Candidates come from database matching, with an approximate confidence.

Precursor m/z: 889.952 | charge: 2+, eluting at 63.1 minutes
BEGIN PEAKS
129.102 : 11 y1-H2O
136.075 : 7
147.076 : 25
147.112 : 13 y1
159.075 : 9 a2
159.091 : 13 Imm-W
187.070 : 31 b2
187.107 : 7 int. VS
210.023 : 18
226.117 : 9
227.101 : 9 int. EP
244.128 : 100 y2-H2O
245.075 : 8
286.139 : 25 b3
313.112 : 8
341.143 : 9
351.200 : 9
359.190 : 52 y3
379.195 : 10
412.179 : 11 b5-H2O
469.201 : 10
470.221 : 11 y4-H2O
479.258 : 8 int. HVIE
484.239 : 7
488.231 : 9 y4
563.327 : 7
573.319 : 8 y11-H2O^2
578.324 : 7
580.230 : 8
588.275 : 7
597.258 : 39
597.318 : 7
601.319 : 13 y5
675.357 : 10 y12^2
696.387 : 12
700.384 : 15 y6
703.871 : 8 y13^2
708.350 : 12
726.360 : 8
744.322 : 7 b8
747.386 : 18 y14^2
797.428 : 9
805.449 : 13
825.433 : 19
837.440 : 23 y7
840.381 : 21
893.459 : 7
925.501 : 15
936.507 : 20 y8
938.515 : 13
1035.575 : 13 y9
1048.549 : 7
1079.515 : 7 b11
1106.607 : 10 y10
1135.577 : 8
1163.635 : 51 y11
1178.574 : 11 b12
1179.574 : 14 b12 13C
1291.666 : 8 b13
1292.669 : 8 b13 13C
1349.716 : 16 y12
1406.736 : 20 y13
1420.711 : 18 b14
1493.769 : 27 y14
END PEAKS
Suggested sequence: DAVSGWGAVVHVIEPDK (confidence 99%)
Elemental formula: C80H123N21O25
Calculated monoisotopic mass: 1777.8999 Da
Bonds covered: 14 of 16
Measured neutral mass: 1777.889 Da

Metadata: Derived from Actinia fragacea. Sample conditions: extract: SDT buffer protein extract, trypsin digest. The proteins underwent trypsin digestion. Instrument: Q Exactive HF; fragmentation: HCD.